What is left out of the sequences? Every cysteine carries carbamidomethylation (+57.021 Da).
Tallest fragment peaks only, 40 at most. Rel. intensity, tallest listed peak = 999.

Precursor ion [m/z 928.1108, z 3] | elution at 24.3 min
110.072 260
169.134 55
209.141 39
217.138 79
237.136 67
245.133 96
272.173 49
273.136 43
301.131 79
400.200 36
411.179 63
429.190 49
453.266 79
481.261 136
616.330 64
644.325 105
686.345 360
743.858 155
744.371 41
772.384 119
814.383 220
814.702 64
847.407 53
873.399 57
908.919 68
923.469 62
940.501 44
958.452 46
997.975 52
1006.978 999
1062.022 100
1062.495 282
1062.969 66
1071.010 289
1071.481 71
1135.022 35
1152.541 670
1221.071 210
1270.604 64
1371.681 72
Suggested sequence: no confident match
Precursor neutral mass: 2781.311 Da

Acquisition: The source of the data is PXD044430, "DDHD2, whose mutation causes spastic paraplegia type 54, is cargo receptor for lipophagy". Sample from Homo sapiens. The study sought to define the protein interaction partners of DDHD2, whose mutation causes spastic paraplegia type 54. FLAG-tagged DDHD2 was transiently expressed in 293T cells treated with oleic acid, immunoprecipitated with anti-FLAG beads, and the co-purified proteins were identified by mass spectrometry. Experimental condition: strain: 293T; material: cell lysate; genotype: FLAG-DDHD2 overexpression; treatment: oleic acid; extract: anti-FLAG immunoprecipitation. Peptides were produced with trypsin as the protease. For these measurements the instrument was Orbitrap Fusion Lumos and fragmentation was done by HCD.